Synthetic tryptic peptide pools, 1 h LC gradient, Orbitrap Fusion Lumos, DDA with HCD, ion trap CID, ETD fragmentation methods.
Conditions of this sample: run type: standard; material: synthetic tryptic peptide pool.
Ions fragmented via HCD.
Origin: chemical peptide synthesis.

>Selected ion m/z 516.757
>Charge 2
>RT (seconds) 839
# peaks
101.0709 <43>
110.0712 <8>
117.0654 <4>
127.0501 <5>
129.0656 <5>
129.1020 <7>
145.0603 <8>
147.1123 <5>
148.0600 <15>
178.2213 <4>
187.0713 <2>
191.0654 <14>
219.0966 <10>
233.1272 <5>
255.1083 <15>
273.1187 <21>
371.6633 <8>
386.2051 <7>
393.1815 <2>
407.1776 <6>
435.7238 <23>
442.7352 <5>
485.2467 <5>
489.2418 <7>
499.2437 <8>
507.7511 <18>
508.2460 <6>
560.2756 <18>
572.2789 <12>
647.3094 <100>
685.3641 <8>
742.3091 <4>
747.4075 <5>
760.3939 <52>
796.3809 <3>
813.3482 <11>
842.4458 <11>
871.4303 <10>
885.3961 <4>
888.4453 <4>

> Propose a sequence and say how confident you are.
#1 GSQLSARAADG (99%)

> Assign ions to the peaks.
101.0709,imm Q
117.0654,a2
127.0501,b2-H2O
145.0603,b2
187.0713,int. AD
191.0654,y2
255.1083,b3-H2O
273.1187,b3
386.2051,b4
435.7238,y9-H2O++
489.2418,y5
507.7511,p-H2O++
508.2460,p-NH3++
560.2756,y6
647.3094,y7
760.3939,y8
842.4458,b9
871.4303,y9-NH3
888.4453,y9

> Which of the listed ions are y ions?
y2, y5, y6, y7, y8 and y9.

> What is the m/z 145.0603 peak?
What appears at m/z 145.0603 is b2, namely the first 2 residues (GS), charge 1+.

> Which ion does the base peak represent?
Peak m/z 647.3094 -> y7: the last 7 residues (SARAADG), charge 1+.

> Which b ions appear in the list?
b2, b3, b4 and b9.